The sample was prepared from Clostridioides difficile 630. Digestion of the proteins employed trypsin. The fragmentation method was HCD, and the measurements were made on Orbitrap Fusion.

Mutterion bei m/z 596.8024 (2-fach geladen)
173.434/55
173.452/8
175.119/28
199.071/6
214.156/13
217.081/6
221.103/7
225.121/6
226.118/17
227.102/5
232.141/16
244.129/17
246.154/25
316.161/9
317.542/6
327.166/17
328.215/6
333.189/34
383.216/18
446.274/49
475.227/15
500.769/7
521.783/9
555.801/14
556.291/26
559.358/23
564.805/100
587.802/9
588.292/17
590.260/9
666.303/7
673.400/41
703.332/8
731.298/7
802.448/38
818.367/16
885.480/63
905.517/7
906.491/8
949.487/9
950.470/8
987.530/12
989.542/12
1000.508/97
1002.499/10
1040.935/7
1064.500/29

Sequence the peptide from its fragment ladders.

Given a precursor m/z of 596.8024 and a charge of 2+, the neutral mass equals 1191.590 Da.

y series, read from the C-terminus, beginning at water plus a proton (19.018):
y1 175.119: +156.101 = R
y2 232.141: +57.022 = G
y3 333.189: +101.048 = T
y4 446.274: +113.085 = L/I
y5 559.358: +113.084 = L/I
y6 673.400: +114.042 = N
y7 802.448: +129.048 = E
y8 949.487: +147.039 = M(+15.99)
y9 1064.500: +115.013 = D
From the final y ion to the full peptide (MH+): 128.10 = K

KDM(+15.99)ENIITGR, calculated mass 1191.592 Da, is the peptide that was matched. Note that the steps do not separate L from I.

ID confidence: 99%
Ion assignments: 175.119: y1, 226.118: b2-H2O, 227.102: b2-NH3, 232.141: y2, 244.129: b2, 316.161: y3-NH3, 327.166: b3-CH4SO, 333.189: y3, 446.274: y4, 559.358: y5, 564.805: prec-CH4SO^2, 587.802: prec-H2O^2, 588.292: prec-NH3^2, 673.400: y6, 802.448: y7, 885.480: y8-CH4SO, 949.487: y8, 1000.508: y9-CH4SO, 1064.500: y9